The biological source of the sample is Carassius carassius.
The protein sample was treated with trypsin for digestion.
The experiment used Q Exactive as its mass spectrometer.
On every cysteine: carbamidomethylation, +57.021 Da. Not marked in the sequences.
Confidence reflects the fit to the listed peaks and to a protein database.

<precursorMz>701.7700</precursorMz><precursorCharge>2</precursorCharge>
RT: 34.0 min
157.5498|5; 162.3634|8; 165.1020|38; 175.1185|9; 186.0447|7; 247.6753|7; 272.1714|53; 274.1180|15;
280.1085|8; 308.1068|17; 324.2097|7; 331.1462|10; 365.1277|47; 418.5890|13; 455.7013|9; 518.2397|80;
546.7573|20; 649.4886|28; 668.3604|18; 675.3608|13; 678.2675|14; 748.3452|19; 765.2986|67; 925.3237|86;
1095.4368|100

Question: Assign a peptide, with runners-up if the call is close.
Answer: FCGLCSCPCNK
Confidence: confident

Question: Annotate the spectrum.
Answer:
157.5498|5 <none>; 162.3634|8 <none>; 165.1020|38 <none>; 175.1185|9 <none>; 186.0447|7 <none>; 247.6753|7 <none>; 272.1714|53 <none>; 274.1180|15 <none>;
280.1085|8 <a(2)>; 308.1068|17 <b(2)>; 324.2097|7 <none>; 331.1462|10 <none>; 365.1277|47 <b(3)>; 418.5890|13 <none>; 455.7013|9 <none>; 518.2397|80 <y(4)>;
546.7573|20 <none>; 649.4886|28 <none>; 668.3604|18 <none>; 675.3608|13 <none>; 678.2675|14 <y(5)>; 748.3452|19 <none>; 765.2986|67 <y(6)>; 925.3237|86 <y(7)>;
1095.4368|100 <y(9)>

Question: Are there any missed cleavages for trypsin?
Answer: None present.

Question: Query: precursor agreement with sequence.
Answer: m/z calculated: 701.7722. Resulting error: -3.1 ppm.

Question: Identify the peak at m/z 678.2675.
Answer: That peak, m/z 678.2675, is y(5): the last 5 residues (CPCNK), charge 1+.